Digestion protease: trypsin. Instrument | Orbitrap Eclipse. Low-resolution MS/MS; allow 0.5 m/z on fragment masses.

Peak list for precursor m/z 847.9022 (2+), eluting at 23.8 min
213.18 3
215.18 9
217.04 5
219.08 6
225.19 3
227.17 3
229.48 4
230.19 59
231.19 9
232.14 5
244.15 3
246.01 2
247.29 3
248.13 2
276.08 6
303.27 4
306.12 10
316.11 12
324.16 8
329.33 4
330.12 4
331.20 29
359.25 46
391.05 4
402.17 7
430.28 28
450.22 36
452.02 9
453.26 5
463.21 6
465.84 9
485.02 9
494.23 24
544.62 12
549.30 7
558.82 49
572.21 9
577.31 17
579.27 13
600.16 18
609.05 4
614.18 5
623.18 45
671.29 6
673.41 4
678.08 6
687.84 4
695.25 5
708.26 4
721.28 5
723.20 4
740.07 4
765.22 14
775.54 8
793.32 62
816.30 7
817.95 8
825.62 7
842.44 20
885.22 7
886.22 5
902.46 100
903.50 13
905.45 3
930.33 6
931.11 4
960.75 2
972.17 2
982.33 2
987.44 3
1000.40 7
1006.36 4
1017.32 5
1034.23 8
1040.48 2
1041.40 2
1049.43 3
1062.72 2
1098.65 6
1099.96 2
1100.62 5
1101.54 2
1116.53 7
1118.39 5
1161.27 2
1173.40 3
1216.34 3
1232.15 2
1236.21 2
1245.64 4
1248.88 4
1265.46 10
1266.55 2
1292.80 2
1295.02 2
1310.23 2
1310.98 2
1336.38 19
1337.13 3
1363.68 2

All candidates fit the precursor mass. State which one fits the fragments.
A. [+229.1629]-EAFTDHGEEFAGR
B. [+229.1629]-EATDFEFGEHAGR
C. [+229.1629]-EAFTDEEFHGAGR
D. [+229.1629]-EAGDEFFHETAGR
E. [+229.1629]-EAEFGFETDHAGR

Choice A ([+229.1629]-EAFTDHGEEFAGR). The b and y ion matches total 25 for A, 10 for B, 13 for C, 6 for D and 7 for E.

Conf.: 0.99
Annotated peaks: 902.46 y8, 793.32 b5, 558.82 b8^2, 359.25 b1, 623.18 b9^2, 450.22 y4, 331.20 a1, 430.28 b2, 494.23 b7^2, 1336.38 y12, 577.31 b3, 765.22 y7, 903.50 y8 isotope, 579.27 y5, 1265.46 y11, 465.84 b6^2, 452.02 y8^2, 215.18 y2-NH3, 549.30 a3, 402.17 a2, 1116.53 b8, 1000.40 y9-NH3, 930.33 b6, 1017.32 y9, 1118.39 y10, 1245.64 b9, 708.26 y6, 303.27 y3, 987.44 b7, 1266.55 y11 isotope